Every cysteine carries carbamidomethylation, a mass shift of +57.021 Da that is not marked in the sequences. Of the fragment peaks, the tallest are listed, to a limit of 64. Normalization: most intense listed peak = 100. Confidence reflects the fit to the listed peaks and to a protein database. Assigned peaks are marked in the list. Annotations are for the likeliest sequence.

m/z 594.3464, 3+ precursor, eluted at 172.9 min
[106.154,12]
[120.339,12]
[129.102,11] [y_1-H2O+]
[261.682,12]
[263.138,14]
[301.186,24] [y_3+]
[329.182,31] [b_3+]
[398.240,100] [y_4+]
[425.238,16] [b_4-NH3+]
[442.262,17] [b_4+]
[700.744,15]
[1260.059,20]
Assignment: ISQIIGPVLDVTFPPGK, 0.90
Share of listed intensity explained: 70%; Source protein: ATP synthase subunit beta, chloroplastic (atpB, P80658); Location: 23-39; Protein's organism: Physcomitrium patens; Observed mass: 1780.017 Da; Order taken from the database: I1-Q3, I5-F13, P15-K17

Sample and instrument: Species: Physcomitrium patens. Recorded for this sample: material: protonema; treatment: high light; time: 1 h; mixed genotypes: wild type background (plastid roGFP2 sensor line) and gr1 knockout. enzyme=trypsin. Tandem mass spectra were obtained on Q Exactive by means of HCD fragmentation.